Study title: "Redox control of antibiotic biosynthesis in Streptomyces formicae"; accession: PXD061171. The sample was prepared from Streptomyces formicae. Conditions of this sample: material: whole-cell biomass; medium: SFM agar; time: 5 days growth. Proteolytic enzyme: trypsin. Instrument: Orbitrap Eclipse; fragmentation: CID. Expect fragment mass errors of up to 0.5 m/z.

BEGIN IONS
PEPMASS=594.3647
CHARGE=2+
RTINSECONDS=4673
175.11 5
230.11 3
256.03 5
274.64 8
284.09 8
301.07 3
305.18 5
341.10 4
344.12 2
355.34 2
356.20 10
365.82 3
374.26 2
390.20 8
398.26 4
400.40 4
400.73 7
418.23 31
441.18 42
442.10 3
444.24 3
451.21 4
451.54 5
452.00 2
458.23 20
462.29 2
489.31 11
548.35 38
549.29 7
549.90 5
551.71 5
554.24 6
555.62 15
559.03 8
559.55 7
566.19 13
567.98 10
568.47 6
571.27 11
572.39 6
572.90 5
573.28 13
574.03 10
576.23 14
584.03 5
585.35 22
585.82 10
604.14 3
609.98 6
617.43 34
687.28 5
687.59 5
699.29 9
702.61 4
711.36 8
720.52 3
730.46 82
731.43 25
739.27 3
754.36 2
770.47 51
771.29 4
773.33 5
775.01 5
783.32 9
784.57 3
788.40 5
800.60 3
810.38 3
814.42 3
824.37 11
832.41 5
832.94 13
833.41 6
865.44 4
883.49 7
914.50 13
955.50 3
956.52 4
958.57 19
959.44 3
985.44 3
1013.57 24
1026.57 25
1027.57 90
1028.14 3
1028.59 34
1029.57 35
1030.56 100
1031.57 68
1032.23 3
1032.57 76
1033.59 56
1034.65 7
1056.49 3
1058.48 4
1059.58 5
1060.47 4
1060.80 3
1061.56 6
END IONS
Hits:
1) (+304.21)-LAQLPWR, probability 98%
Modified residues: a TMTpro tag on the N-terminus; Molecular formula: C50[13C]7H91N13[15N]2O12; Calculated monoisotopic mass: 1186.7147 Da; Error: +0.1 ppm; Cleavages seen: 5 of 6; Protein match: Superfamily II DNA and RNA helicase (KY5_6042, A0A291QGX1); Protein positions: 697-703; Taxon: Streptomyces formicae; Measured neutral mass: 1186.715 Da; Stretches of unproven order: P5-W6
Matched peaks:
mz,ion
730.46,b4
770.47,y6
441.18,y3-NH3
617.43,b3
418.23,b1
731.43,b4 isotope
1013.57,b6
585.35,parent-H2O(2+)
458.23,y3
571.27,y4
489.31,b2
699.29,y5
390.20,a1
554.24,y4-NH3
175.11,y1
771.29,y6 isotope
442.10,y3-NH3 isotope
344.12,y2-NH3